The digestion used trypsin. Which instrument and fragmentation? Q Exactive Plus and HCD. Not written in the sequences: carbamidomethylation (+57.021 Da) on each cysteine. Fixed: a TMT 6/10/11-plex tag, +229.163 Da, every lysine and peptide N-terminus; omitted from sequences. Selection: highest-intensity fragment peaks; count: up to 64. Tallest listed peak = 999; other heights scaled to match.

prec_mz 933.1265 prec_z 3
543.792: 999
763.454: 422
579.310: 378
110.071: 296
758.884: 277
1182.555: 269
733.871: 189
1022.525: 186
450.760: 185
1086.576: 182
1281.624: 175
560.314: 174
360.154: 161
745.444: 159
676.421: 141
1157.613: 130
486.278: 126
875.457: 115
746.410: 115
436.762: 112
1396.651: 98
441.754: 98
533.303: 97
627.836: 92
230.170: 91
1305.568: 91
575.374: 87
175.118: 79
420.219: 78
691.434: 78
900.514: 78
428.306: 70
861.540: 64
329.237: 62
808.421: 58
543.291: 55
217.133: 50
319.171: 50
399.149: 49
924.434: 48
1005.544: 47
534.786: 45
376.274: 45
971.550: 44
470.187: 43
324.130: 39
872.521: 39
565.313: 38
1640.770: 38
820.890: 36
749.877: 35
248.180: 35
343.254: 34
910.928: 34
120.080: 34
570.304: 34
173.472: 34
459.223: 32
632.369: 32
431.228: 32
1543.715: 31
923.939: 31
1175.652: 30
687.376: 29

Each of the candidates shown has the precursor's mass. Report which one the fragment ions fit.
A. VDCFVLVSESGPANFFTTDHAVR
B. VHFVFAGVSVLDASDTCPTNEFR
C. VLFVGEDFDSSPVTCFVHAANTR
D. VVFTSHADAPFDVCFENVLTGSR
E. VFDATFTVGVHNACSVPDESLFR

D, VVFTSHADAPFDVCFENVLTGSR.

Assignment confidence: firm, 99%
Labelled peaks:
110.07 → H immonium
120.08 → F immonium
175.12 → y1
230.17 → intact tag
319.17 → y3
324.13 → int HAD
329.24 → b1
360.15 → int PFD
420.22 → y4
428.31 → b2
441.75 → b6-18^2
450.76 → b6^2
459.22 → int PFDV
486.28 → b7^2
533.30 → y5
534.79 → b8-18^2
543.79 → b8^2
570.30 → b9-18^2
575.37 → b3
579.31 → b9^2
627.84 → b10^2
632.37 → y6
676.42 → b4
745.44 → b5-18
746.41 → y7
749.88 → b12-18^2
758.88 → b12^2
763.45 → b5
808.42 → b13^2
820.89 → y14^2
872.52 → a6
875.46 → y8
900.51 → b6
971.55 → b7
1022.53 → y9
1086.58 → b8
1157.61 → b9
1182.56 → y10
1281.62 → y11
1396.65 → y12
1543.72 → y13
1640.77 → y14